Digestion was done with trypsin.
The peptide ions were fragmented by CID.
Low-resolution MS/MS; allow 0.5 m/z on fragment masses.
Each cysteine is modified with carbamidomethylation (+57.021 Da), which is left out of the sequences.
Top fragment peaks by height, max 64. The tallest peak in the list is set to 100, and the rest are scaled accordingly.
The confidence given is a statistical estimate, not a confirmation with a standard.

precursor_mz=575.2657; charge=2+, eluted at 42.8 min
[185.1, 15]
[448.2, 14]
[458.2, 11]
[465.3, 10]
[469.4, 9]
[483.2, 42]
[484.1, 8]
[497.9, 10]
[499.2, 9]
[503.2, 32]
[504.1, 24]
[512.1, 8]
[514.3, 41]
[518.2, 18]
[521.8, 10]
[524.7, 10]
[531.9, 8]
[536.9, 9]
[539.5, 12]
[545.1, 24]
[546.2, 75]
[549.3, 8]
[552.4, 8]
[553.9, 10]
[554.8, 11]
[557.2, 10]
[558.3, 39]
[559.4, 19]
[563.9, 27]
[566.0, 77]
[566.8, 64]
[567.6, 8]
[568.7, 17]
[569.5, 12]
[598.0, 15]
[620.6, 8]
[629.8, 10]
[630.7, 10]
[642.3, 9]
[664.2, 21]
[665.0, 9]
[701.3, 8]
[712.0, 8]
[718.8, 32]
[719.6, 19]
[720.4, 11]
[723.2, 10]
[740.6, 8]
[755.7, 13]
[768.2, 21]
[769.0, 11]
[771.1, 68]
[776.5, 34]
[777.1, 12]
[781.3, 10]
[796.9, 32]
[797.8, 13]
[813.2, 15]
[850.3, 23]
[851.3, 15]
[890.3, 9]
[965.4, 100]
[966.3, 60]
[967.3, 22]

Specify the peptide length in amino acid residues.
Length: 9 residues.

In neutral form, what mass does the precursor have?
Using (m/z − 1.00728) × 2, the mass is 1148.517 Da.

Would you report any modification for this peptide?
No, there is none to report.

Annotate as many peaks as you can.
664.2 = y5; 850.3 = y6; 965.4 = y7; 483.2 = y7 2+; 185.1 = b2; 458.2 = a4; 566.0 = parent-H2O 2+; 665.0 = y5 13C; 851.3 = y6 13C; 966.3 = y7 13C

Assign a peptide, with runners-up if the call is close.
1. AIDWCEEVK (confident, 99%)

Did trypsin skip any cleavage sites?
Missed cleavages: none.

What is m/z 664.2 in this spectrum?
m/z 664.2 = y5; the last 5 residues (CEEVK), charge 1+.